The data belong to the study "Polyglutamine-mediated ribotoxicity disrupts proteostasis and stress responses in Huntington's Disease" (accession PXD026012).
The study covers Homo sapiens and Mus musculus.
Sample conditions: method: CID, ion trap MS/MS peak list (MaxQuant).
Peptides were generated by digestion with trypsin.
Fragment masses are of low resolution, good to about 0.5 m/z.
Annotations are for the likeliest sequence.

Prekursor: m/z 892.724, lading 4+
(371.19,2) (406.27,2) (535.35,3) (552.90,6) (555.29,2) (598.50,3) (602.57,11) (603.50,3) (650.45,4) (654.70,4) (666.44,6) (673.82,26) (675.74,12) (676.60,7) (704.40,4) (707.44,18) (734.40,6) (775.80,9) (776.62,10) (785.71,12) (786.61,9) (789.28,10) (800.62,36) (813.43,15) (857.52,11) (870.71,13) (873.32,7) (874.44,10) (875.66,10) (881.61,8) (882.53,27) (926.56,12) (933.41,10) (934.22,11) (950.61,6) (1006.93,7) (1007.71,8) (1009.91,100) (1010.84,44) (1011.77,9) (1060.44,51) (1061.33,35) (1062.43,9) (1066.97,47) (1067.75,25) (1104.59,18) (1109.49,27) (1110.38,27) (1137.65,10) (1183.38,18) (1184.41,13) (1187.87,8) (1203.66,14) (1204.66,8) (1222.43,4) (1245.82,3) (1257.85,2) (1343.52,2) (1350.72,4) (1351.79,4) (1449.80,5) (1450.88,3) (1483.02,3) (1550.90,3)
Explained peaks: none
Possible identities: no peptide assigned